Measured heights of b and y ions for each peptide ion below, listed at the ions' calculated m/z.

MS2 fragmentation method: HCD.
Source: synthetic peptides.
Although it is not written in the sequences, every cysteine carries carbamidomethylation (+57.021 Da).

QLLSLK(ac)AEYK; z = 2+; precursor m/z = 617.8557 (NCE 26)
147.1128 8 y1
242.1499 34 b2
310.1761 21 y2
355.2340 20 b3
397.2263 6 y6++
439.2187 7 y3
440.7424 18 y7++
442.2660 4 b4
497.2844 17 y8++
510.2558 31 y4
555.3501 3 b5
680.3614 58 y5
793.4454 37 y6
880.4775 100 y7
925.5353 1 b8
993.5615 89 y8
1106.6456 7 y9

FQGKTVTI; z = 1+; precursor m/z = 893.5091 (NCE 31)
233.1496 10 y2
276.1343 100 b2
333.1557 35 b3
461.2507 31 b4
561.3607 12 y5
562.2984 77 b5
618.3821 31 y6
661.3668 62 b6
762.4145 26 b7

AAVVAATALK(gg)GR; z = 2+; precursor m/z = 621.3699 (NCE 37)
143.0815 15 b2
175.1190 7 y1
232.1404 9 y2
242.1499 56 b3
341.2183 12 b4
380.2272 1 y6++
412.2554 5 b5
474.2783 11 y3
483.2926 1 b6
587.3624 19 y4
658.3995 25 y5
759.4471 45 y6
830.4843 70 y7
901.5214 100 y8
1000.5898 40 y9
1099.6582 4 y10